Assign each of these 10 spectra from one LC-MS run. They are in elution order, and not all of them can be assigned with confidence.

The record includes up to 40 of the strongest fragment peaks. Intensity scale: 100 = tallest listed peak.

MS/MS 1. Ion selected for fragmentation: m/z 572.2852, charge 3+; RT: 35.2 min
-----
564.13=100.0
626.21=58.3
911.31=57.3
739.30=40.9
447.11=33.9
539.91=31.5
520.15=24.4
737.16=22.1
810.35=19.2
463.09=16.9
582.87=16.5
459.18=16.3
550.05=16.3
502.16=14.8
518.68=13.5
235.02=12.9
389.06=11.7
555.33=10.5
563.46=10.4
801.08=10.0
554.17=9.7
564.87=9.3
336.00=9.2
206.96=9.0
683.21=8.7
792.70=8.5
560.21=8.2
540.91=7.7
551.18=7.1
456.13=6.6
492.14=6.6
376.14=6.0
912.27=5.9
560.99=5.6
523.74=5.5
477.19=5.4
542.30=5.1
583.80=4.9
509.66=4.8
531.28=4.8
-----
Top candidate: LGGSSDHIDSSVTGVQR
Estimated probability: 10%
Other candidates: EEEFQQ[Deamidated]MLEKFKK (confidence 5%); EEEFQ[Deamidated]QMLEKFKK (confidence 5%); EEEFQQMLEKFKK with an M+1 precursor (confidence 5%)
Fragment assignments (best match): y4 (459.18) | y5 (560.21) | y5-H2O (542.30) | y10++ (531.28)

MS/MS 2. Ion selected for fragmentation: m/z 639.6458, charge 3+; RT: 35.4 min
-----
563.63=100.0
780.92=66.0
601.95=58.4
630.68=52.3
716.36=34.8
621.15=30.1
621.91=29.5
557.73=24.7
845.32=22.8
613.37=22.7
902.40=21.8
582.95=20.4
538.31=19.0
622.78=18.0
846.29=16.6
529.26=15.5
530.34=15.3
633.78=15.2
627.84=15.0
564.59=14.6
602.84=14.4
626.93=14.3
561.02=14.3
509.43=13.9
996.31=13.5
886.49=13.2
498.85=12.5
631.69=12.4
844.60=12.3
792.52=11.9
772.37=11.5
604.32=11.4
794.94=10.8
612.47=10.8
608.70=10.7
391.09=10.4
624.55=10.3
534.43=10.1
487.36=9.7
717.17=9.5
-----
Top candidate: LDKEN[Deamidated]AIDRAEQAEADK
Estimated probability: 55%
Other candidates: LDKENAIDRAEQ[Deamidated]AEADK (confidence 30%)
Fragment assignments (best match): y15+++ (563.63) | y14++ (780.92) | y16+++ (601.95) | y13++ (716.36) | y15++ (845.32) | y16++ (902.40) | b9++ or b14+++ (529.26) | precursor-H2O+++ (633.78) | y9++ (509.43)

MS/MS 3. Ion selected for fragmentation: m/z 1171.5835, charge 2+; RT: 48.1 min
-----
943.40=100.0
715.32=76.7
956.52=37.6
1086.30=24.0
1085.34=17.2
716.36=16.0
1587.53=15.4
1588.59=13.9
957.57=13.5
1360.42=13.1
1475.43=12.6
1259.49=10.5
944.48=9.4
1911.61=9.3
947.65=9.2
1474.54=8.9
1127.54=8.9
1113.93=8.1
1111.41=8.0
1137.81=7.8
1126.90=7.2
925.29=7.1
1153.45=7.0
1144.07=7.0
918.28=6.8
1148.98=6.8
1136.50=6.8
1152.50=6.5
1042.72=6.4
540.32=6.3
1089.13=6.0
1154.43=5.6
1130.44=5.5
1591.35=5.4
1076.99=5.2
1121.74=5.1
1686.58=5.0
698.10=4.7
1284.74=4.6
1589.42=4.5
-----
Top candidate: LGSTAPQVLNTSSPAQQAENEAK with an M+1 precursor
Estimated probability: 75%
Fragment assignments: y18++ (956.52) | y21++ (1086.30) | y10 (1085.34) | y15 (1587.53) | y15 iso1 (1588.59) | y13 (1360.42) | y12 (1259.49) | y18 (1911.61) | y14 (1474.54) | b12-NH3 (1152.50) | y20++ (1042.72) | y21-H2O++ (1076.99) | y16 (1686.58)

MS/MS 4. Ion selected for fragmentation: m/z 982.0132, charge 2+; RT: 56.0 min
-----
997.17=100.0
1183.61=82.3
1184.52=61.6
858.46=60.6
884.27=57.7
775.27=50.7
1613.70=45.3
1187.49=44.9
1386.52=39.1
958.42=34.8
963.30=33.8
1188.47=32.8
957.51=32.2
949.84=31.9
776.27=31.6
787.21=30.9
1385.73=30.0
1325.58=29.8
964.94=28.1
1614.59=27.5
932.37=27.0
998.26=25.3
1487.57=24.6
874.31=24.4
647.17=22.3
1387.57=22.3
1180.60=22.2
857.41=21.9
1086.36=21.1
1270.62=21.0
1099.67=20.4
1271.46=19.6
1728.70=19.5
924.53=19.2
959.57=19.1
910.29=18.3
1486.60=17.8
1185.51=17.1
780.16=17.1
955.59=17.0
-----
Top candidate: FTQVTDSPVLVQAQVN[Deamidated]SK with an M+1 precursor
Estimated probability: 30%
Fragment assignments: y11 (1183.61) | y11 iso1 (1184.52) | y7 (775.27) | b15 (1613.70) | b11 (1187.49) | b13 (1386.52) | b11 iso1 (1188.47) | y7 iso1 (776.27) | y13 (1385.73) | b15 iso1 (1614.59) | y8 (874.31) | y6 (647.17) | b13 iso1 (1387.57) | y16++ (857.41) | y10 (1086.36) | y12 (1270.62) | y12 iso1 (1271.46) | b16 (1728.70) | y14 (1486.60)

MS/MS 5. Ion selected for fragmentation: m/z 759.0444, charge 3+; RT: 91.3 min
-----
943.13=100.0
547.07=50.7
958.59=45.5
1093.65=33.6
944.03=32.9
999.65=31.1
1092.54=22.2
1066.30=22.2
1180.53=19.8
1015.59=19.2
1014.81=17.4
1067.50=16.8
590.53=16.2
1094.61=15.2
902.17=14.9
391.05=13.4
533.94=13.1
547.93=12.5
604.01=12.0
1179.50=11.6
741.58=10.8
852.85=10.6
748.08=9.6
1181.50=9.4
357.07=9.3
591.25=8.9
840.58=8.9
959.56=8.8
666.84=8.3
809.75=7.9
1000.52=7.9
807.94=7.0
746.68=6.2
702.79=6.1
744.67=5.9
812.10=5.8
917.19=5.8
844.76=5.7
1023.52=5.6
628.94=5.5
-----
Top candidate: unknown

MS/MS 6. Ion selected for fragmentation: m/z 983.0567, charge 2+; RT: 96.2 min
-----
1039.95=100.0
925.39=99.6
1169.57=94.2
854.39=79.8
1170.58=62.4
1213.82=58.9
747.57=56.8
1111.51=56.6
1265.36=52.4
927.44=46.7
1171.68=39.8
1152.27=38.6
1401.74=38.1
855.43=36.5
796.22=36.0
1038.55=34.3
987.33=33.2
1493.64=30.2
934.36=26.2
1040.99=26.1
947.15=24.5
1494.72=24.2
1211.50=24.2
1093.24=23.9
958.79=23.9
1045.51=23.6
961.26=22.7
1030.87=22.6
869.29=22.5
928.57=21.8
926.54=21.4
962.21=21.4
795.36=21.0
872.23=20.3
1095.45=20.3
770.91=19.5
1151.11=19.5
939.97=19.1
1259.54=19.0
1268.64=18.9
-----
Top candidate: IN[Deamidated]QDPQVMLAPLISIALK
Estimated probability: 35%
Other candidates: INQ[Deamidated]DPQVMLAPLISIALK (confidence 30%); INQDPQ[Deamidated]VMLAPLISIALK (confidence 20%)
Fragment assignments (best match): y9 (925.39) | y11 (1169.57) | y8 (854.39) | y11 iso1 (1170.58) | y14++ (747.57) | b10 (1111.51) | b8 (927.44) | y8 iso1 (855.43) | b7 (796.22) | y10 (1038.55) | y14 (1493.64) | y14 iso1 (1494.72) | b8 iso1 (928.57) | y12 (1268.64)

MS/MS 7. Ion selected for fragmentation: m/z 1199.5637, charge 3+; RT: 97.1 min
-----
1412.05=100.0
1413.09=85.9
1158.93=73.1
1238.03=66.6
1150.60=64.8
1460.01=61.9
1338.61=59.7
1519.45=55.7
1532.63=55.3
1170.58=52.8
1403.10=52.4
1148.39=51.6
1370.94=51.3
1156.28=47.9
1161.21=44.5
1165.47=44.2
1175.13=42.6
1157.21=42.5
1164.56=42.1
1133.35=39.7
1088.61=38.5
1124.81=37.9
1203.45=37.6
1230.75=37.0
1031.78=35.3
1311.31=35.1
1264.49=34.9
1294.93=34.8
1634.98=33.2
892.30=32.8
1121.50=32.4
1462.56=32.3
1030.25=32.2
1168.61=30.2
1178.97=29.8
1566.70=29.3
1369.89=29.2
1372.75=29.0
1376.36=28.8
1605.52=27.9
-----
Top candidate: AGAEGSSNVFSMFDQTQIQ[Deamidated]EFKEAFTVIDQNR with an M+1 precursor
Estimated probability: 35%
Fragment assignments: y23++ (1412.05) | y22++ (1338.61) | b28++ (1532.63) | y19++ (1156.28) | y21++ (1294.93) | a14 (1372.75) | b25++ (1376.36) | y27++ (1605.52)

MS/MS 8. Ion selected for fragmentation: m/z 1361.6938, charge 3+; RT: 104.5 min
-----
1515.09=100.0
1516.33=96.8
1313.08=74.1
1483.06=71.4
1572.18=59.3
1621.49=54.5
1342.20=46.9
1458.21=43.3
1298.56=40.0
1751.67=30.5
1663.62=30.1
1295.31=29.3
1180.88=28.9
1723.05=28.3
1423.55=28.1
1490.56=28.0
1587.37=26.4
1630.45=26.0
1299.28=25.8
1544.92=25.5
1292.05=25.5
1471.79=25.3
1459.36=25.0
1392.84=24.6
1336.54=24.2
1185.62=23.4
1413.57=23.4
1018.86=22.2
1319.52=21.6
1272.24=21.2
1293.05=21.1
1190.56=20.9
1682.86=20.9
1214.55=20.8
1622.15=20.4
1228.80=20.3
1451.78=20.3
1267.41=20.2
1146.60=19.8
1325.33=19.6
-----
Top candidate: LDVLSNSLVINMLQSSYSTCVLVSEENKEAVITAQER
Estimated probability: 90%
Calculated monoisotopic mass: 4082.0552 Da
Fragment assignments: y27++ (1515.09) | y28++ (1572.18) | y29++ (1621.49) | y26++ (1458.21) | y25++ (1392.84) | y24++ (1336.54) | b26++ (1413.57) | y23++ (1272.24) | y22++ (1228.80)

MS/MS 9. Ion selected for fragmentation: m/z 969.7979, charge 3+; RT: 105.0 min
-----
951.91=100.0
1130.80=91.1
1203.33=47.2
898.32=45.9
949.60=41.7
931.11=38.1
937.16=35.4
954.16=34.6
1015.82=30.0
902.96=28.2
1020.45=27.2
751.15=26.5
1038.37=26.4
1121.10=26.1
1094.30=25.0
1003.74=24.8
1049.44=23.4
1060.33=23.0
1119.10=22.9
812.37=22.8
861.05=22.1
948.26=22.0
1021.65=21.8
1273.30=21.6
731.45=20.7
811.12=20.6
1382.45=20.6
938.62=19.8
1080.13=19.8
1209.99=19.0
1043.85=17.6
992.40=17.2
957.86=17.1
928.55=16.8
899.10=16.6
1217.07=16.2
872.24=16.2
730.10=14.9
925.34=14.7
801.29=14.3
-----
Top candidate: NDMKNRLSSFDLFSVNHEDQPAVSR with an M+1 precursor
Estimated probability: 20%
Other candidates: NDMKNRLSSFDLFSVN[Deamidated]HEDQPAVSR (confidence 5%); N[Deamidated]DMKNRLSSFDLFSVNHEDQPAVSR (confidence 5%); NDMKN[Deamidated]RLSSFDLFSVNHEDQPAVSR (confidence 5%)
Fragment assignments (best match): y16++ (931.11) | y9-H2O (1020.45) | y9 (1038.37) | b17++ (1003.74) | y21++ (1209.99)

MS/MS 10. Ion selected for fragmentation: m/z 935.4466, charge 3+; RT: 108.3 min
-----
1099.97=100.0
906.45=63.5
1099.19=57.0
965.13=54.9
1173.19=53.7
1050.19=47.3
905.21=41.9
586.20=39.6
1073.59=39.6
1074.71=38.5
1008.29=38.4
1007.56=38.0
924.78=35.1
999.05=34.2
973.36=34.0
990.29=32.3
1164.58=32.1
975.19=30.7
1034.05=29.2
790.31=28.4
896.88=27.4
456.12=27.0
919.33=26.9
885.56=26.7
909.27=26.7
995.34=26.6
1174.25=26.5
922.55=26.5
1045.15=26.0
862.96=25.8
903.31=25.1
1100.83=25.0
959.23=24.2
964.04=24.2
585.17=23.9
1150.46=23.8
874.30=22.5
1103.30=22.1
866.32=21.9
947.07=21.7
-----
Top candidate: EALMDVMPYVDILFGN[Deamidated]ETEAATFAR
Estimated probability: 25%
Other candidates: EALMDVMPYVDILFGNETEAATFAR with an M+1 precursor (confidence 15%)
Fragment assignments (best match): b16++ (905.21) | y19++ (1073.59) | y18++ (1008.29) | b7 (790.31) | y9 (995.34) | y11-NH3 (1150.46) | y8 (866.32)

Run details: The proteins had been digested by trypsin. Fragmentation type: CID. The fragment scans are low resolution (about ±0.5 m/z).